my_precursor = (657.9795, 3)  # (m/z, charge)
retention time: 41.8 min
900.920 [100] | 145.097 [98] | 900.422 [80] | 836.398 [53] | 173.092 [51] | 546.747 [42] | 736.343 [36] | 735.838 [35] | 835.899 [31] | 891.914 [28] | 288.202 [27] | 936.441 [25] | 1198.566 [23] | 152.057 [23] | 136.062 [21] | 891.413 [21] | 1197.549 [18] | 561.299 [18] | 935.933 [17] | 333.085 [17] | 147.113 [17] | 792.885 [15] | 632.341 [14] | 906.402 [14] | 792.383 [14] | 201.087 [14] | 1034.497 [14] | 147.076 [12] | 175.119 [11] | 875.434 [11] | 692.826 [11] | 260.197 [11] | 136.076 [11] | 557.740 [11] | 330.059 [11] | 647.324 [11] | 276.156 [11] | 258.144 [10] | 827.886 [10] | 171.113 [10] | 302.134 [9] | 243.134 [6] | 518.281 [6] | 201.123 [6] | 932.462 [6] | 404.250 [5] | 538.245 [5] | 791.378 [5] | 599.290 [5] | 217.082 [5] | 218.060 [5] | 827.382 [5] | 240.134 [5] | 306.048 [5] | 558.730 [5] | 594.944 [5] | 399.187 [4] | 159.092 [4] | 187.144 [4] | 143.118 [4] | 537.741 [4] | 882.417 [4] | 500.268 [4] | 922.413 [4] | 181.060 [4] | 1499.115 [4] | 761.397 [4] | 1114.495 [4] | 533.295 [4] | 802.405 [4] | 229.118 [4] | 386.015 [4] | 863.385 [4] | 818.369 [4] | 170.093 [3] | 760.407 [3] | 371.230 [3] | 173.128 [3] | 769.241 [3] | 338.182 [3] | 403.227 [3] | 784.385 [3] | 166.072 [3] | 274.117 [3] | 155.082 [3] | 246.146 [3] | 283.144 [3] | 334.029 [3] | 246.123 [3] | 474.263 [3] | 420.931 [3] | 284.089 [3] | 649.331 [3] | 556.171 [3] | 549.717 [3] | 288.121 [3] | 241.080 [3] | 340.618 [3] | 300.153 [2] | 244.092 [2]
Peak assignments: y1 at 147.113, y2 at 276.156, y3 at 404.250, y4 at 533.295, y6 at 791.378, y7 at 906.402, y8 at 1034.497, y9 at 1197.549, y9^2+ at 599.290, y11^2+ at 735.838, y12^2+ at 792.383, y13^2+ at 835.899, y14^2+ at 900.422, y15^2+ at 935.933, b2 at 173.092, b3 at 302.134, y2-H2O at 258.144, y13-NH3^2+ at 827.382, y14-H2O^2+ at 891.413, y14-NH3^2+ at 891.914, b2-H2O at 155.082, a2 at 145.097, int SL-CO at 173.128, int AE at 201.087, int SL at 201.123, int ES at 217.082, int SW-CO at 246.123, int SW at 274.117, int AES at 288.121, Imm-Y at 136.076, Imm-W at 159.092, y11^2+ isotope at 736.343, y12^2+ isotope at 792.885, y13^2+ isotope at 836.398, y14^2+ isotope at 900.920, y15^2+ isotope at 936.441
Possible identities:
#1 TAESLSWYKDEEEKEK, confident, 99%
Modifications: none; Elemental formula: C86H130N20O33; Mass error: +2.9 ppm; Intensity explained: 63%; Bonds covered: 13 of 15; Organism: Homo sapiens; Observed mass: 1970.917 Da; Order taken from the database: S6-W7

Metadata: Taxonomy: Homo sapiens. Sample conditions: material: peripheral blood mononuclear cell nuclear extract; treatment: none (nuclear proteome); extract: nuclear extract, FASP digest; method: label-free, SAX fractionation; fraction: SAX pH 3. Frag. method: HCD.